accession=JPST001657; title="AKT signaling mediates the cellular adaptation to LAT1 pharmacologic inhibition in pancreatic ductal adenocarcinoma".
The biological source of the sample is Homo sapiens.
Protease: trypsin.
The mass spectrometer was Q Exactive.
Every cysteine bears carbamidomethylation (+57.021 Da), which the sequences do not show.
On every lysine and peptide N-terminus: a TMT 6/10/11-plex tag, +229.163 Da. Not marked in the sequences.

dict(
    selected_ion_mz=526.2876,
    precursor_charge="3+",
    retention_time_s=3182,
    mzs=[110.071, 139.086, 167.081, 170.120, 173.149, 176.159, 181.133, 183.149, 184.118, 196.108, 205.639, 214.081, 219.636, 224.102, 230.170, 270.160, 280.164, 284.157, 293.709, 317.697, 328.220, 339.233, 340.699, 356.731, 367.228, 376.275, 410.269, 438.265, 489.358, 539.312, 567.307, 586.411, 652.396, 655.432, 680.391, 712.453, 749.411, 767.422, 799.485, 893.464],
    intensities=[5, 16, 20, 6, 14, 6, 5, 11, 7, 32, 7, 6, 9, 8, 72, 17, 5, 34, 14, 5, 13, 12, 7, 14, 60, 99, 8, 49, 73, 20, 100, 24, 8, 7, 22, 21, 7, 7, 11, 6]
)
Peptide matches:
* HAELSGS[Phospho]PLK	99%
Modified residues: phosphorylation on S7
Molecular formula: C61[13C]8H116N15[15N]2O22P
Theoretical neutral mass: 1575.8428 Da
Mass error: -1.1 ppm
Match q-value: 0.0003
Source protein: Metastasis-associated protein MTA3 (MTA3, Q9BTC8)
Residues the ladder does not order: G6-S7
Annotation:
ion	m/z
y1	376.275
y2	489.358
y3	586.411
y3^2	293.709
b1	367.228
b1^2	184.118
b2	438.265
b2^2	219.636
b3	567.307
b3^2	284.157
b4	680.391
b4^2	340.699
b5	767.422
y4-H3PO4	655.432
y4-H3PO4^2	328.220
y5-H3PO4	712.453
y5-H3PO4^2	356.731
y6-H3PO4	799.485
b5-H2O	749.411
b7-H3PO4	893.464
a1	339.233
a2	410.269
a3	539.312
a4	652.396
Imm-H	110.071
intact tag	230.170